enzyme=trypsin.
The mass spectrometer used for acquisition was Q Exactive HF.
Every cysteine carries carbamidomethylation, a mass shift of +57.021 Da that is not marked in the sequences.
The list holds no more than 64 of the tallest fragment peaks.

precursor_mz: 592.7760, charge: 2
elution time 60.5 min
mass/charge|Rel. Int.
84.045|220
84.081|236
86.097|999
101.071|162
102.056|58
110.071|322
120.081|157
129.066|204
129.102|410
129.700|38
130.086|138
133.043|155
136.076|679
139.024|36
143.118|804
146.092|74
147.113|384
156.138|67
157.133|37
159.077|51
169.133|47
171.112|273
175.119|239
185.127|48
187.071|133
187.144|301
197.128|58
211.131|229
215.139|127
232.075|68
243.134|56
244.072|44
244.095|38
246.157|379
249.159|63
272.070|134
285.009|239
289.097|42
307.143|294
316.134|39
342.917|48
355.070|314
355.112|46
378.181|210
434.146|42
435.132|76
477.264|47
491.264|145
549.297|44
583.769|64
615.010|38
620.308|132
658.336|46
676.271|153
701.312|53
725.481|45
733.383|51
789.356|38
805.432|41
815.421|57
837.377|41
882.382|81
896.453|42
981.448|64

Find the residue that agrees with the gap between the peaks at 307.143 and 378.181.
Measured gap 71.038 versus residue mass 71.037: a match to alanine (A).

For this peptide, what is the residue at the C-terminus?
K = lysine.

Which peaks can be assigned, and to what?
immonium E-H2O (84.045); immonium K-NH3 (84.081); immonium L/I (86.097); a1 (101.071); immonium E (102.056); y1-H2O (129.102); y1-NH3 (130.086); immonium C(cam) (133.043); immonium Y (136.076); y1 (147.113); b2-NH3 (272.070); b2 (289.097); y2 (307.143); y3 (378.181); b3-H2O (434.146); b3-NH3 (435.132); y4 (491.264); precursor-H2O++ (583.769); y5 (620.308); b5-H2O (676.271); b6-H2O (789.356); y7 (896.453)

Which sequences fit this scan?
QCYLEIACK
Confidence: confident, 99%